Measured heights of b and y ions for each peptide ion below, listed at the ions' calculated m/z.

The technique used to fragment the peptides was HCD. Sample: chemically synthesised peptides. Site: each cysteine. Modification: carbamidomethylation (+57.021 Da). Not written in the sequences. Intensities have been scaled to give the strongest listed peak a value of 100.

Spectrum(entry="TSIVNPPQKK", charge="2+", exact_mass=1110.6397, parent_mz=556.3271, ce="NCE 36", x=[147.113, 189.087, 275.208, 299.190, 302.171, 356.211, 401.239, 403.266, 405.745, 462.287, 500.319, 597.372, 711.415, 810.483, 923.567, 1010.599], y=[9, 20, 5, 3, 14, 2, 4, 1, 3, 1, 16, 100, 36, 29, 9, 1], label=["y1", "b2", "y2", "y5++", "b3", "y6++", "b4", "y3", "y7++", "y8++", "y4", "y5", "y6", "y7", "y8", "y9"])

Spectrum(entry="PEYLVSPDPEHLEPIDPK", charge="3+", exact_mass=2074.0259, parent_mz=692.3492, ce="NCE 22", x=[147.113, 227.103, 244.166, 359.193, 390.166, 474.761, 503.250, 569.329, 587.809, 602.318, 632.796, 645.322, 689.338, 689.350, 693.849, 698.372, 737.365, 753.859, 786.403, 786.899, 811.456, 843.441, 901.430, 916.441, 924.973, 948.515, 989.494, 1506.711], y=[3, 25, 100, 1, 16, 3, 17, 4, 25, 20, 3, 2, 13, 13, 17, 3, 38, 5, 1, 23, 2, 10, 10, 63, 22, 1, 3, 2], label=["y1", "b2", "y2", "y3", "b3", "y8++", "b4", "y5", "y10++", "b5", "b11++", "y11++", "b12++", "b6", "y12++", "y6", "y13++", "b13++", "b7", "y14++", "y7", "y15++", "b8", "b16++", "y16++", "y8", "y17++", "b13"])

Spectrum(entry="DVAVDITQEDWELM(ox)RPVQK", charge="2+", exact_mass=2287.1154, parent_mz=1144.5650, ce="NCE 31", x=[147.113, 215.103, 275.171, 286.140, 385.208, 471.293, 500.235, 613.319, 627.394, 714.367, 774.429, 838.409, 887.513, 894.951, 952.465, 1001.999, 1016.556, 1037.517, 1202.635, 1317.662, 1446.705, 1574.763, 1675.811, 1903.922], y=[5, 29, 6, 100, 16, 9, 29, 16, 13, 7, 10, 16, 16, 18, 14, 19, 14, 13, 25, 21, 17, 20, 30, 11], label=["y1", "b2", "y2", "b3", "b4", "y4", "b5", "b6", "y5", "b7", "y6", "y13++", "y7", "y14++", "y15++", "y16++", "y8", "y17++", "y9", "y10", "y11", "y12", "y13", "y15"])

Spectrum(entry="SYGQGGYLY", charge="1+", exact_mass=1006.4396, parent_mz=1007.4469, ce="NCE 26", x=[182.081, 251.103, 295.165, 308.124, 436.183, 458.229, 493.204, 550.226, 572.271, 700.330, 713.289, 757.352, 826.373, 920.415], y=[2, 38, 23, 9, 35, 6, 22, 34, 17, 22, 100, 64, 98, 6], label=["y1", "b2", "y2", "b3", "b4", "y3", "b5", "b6", "y5", "y6", "b7", "y7", "b8", "y8"])

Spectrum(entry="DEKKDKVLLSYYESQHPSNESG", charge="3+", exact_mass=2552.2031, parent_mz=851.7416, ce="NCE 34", x=[163.071, 245.077, 422.232, 428.183, 478.774, 501.267, 535.316, 578.832, 590.242, 616.294, 660.364, 727.301, 744.389, 843.457, 942.391, 956.541, 1069.625, 1071.434, 1156.657, 1234.497], y=[48, 27, 19, 44, 60, 15, 34, 10, 100, 29, 25, 32, 22, 41, 31, 21, 26, 27, 18, 28], label=["y2", "b2", "b7++", "y8++", "b8++", "b4", "b9++", "b10++", "y6", "b5", "b11++", "y7", "b6", "b7", "y9", "b8", "b9", "y10", "b10", "y11"])

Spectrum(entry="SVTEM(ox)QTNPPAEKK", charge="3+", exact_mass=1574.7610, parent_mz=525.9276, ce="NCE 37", x=[147.113, 187.108, 275.208, 286.674, 288.155, 335.200, 404.250, 417.198, 442.745, 475.287, 564.233, 572.340, 580.292, 644.814, 669.393, 692.292, 695.338, 783.436, 793.340, 884.484, 1012.542, 1159.578], y=[7, 29, 13, 2, 3, 13, 5, 1, 1, 5, 1, 31, 6, 2, 100, 1, 6, 15, 1, 13, 5, 3], label=["y1", "b2", "y2", "y5++", "b3", "y6++", "y3", "b4", "y8++", "y4", "b5", "y5", "y10++", "y11++", "y6", "b6", "y12++", "y7", "b7", "y8", "y9", "y10"])

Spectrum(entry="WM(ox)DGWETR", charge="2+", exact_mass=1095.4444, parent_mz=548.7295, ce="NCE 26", x=[175.119, 276.167, 334.122, 405.209, 449.149, 455.690, 506.170, 591.289, 648.310, 692.250, 763.337, 821.292, 910.372], y=[8, 31, 19, 36, 3, 4, 2, 7, 27, 1, 100, 2, 41], label=["y1", "y2", "b2", "y3", "b3", "y7++", "b4", "y4", "y5", "b5", "y6", "b6", "y7"])

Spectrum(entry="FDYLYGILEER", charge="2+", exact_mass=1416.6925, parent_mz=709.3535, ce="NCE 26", x=[175.119, 263.103, 304.162, 426.166, 433.204, 539.250, 546.288, 578.306, 659.372, 702.313, 716.394, 759.335, 872.419, 879.457, 992.541, 1155.604, 1270.631], y=[6, 21, 7, 55, 9, 14, 21, 5, 6, 7, 77, 2, 4, 100, 27, 15, 6], label=["y1", "b2", "y2", "b3", "y3", "b4", "y4", "y9++", "y5", "b5", "y6", "b6", "b7", "y7", "y8", "y9", "y10"])

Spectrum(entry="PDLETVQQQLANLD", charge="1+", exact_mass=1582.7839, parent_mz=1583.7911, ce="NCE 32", x=[213.087, 326.171, 455.214, 556.261, 655.330, 783.388, 911.447, 1039.505], y=[45, 54, 100, 58, 49, 40, 43, 38], label=["b2", "b3", "b4", "b5", "b6", "b7", "b8", "b9"])